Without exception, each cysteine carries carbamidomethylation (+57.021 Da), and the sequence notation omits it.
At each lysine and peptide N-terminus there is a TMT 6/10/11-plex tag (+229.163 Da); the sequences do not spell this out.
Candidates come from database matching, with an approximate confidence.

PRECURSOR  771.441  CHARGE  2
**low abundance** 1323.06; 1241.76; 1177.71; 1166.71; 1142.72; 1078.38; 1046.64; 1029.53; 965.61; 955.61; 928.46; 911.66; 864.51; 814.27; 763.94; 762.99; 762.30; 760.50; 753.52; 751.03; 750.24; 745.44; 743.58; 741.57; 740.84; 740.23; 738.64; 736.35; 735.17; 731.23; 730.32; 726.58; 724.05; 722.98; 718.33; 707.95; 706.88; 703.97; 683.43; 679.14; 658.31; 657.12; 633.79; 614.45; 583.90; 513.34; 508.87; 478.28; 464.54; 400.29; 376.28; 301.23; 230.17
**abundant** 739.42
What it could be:
* AVITGM[Oxidation]NYAK - 90%
Modifications: oxidation on M6; Matched intensity: 6%; Cleavages seen: 2 of 9; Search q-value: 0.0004; Source protein: Small ribosomal subunit protein uS2 (PAPYR_6278, A0ABQ8UFG5); Protein positions: 236-245; Neutral mass: 1540.867 Da
Interpreted peaks:
400.29	b2
513.34	b3
762.30	p-H2O++
1029.53	y7
1142.72	y8

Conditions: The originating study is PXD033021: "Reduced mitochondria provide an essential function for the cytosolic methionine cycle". The biological material was derived from Paratrimastix pyriformis. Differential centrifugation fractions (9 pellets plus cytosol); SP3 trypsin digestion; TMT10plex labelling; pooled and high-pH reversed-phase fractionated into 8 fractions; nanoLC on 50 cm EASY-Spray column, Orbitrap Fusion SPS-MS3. Recorded for this sample: material: cells; tmt channels: differential centrifugation subcellular fractions (LOPIT). Cleavage enzyme: trypsin. Instrument: Orbitrap Fusion; fragmentation: CID. Fragment masses are of low resolution, good to about 0.5 m/z.